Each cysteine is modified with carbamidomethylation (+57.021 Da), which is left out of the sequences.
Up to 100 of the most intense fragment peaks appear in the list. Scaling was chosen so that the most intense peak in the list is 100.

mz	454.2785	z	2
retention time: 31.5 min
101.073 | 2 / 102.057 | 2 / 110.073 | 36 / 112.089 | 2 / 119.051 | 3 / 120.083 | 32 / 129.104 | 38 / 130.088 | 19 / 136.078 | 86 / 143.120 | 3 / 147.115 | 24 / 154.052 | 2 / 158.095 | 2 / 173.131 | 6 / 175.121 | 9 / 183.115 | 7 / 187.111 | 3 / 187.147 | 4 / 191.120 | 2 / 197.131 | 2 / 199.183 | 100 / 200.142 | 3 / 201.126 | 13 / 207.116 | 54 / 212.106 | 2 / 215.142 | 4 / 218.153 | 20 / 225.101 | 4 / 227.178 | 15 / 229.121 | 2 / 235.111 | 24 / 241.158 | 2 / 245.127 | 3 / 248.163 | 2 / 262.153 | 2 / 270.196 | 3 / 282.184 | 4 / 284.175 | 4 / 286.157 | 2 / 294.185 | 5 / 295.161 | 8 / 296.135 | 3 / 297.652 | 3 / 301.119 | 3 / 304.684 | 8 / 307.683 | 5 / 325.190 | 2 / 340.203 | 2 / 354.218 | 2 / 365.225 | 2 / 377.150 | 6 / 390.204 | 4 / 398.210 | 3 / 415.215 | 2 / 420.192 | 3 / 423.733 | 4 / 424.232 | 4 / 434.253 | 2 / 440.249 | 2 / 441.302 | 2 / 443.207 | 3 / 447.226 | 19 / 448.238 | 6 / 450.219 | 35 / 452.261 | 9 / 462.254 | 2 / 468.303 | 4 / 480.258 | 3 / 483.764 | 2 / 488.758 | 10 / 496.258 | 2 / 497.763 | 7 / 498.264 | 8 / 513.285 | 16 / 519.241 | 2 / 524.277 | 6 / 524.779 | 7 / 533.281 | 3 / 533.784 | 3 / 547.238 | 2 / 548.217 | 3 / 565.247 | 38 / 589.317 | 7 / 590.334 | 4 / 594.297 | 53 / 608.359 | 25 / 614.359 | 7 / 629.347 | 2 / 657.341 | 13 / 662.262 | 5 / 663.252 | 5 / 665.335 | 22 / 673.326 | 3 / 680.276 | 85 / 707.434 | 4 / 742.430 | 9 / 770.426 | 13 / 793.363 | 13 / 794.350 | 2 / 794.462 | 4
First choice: ISVPINHK - probable, 90%
Modifications: none | Elemental formula: C41H70N12O11 | Protein's organism: Carnobacterium maltaromaticum | Residues the ladder does not order: P4-N6
Peaks accounted for:
110.073  imm(H)
129.104  y1-H2O
130.088  y1-NH3
147.115  y1
173.131  a2
183.115  b2-H2O
201.126  b2
282.184  b3-H2O
284.175  y2
304.684  y5(2+)
354.218  y6(2+)
608.359  y5
707.434  y6
794.462  y7

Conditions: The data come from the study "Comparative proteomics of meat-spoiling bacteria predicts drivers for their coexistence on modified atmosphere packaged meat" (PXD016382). Digestion of the proteins employed trypsin. Fragmentation by HCD; spectra measured on Q Exactive HF-X.